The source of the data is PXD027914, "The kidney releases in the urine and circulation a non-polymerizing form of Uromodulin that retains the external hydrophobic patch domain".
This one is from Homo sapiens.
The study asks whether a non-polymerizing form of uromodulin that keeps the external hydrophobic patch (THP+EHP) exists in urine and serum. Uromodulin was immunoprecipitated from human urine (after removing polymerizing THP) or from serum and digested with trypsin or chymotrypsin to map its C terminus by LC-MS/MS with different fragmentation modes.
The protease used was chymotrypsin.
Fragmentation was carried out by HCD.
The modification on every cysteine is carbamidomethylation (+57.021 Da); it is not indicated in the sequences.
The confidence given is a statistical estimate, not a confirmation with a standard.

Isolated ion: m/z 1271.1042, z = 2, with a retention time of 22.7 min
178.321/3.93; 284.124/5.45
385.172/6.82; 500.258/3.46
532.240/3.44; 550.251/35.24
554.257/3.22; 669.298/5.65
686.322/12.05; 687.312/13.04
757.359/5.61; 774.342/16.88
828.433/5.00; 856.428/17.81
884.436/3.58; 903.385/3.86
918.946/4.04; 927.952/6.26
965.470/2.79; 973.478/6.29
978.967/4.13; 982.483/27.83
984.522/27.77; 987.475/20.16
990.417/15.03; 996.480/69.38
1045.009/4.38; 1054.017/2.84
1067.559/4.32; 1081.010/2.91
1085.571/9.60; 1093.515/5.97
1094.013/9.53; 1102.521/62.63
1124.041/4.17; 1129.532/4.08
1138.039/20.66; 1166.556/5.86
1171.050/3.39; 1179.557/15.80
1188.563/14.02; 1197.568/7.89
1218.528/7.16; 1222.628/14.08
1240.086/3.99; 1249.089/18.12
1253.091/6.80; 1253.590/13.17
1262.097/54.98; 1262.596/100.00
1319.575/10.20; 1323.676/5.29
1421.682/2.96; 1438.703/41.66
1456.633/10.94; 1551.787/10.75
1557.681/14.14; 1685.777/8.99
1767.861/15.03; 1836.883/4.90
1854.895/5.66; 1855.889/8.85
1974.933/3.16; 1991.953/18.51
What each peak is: 284.124 [int. PN[Deamidated]A], 385.172 [int. PN[Deamidated]AT], 532.240 [y5-H2O], 550.251 [y5], 669.298 [b6-H2O], 687.312 [b6], 774.342 [y7], 884.436 [b16^2+], 903.385 [y8], 918.946 [b17-H2O^2+], 927.952 [b17^2+], 987.475 [b18-H2O^2+], 990.417 [y9], 996.480 [b18^2+], 1045.009 [b19^2+], 1093.515 [b20-H2O^2+], 1094.013 [b20-NH3^2+], 1102.521 [b20^2+], 1129.532 [b21-NH3^2+], 1138.039 [b21^2+], 1179.557 [b22-H2O^2+], 1188.563 [b22^2+], 1262.097 [p-H2O^2+], 1262.596 [p-NH3^2+], 1421.682 [b13-NH3], 1438.703 [b13], 1551.787 [b14], 1767.861 [b16], 1836.883 [b17-H2O], 1854.895 [b17], 1855.889 [b17 13C], 1974.933 [b18-NH3], 1991.953 [b18]
Plausible peptides:
1. TREENGAVKTHTNISESHPN[Deamidated]ATF | 99%
Monoisotopic mass: 2540.1892 Da
Precursor mass error: +1.8 ppm
Backbone bonds with an ion: 11 of 22
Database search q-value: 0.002
Source protein: Immunoglobulin mu heavy chain (P0DOX6)
Species: Homo sapiens
Precursor neutral mass: 2540.194 Da
Residues whose order the peaks leave open: T1-G6, A7-N13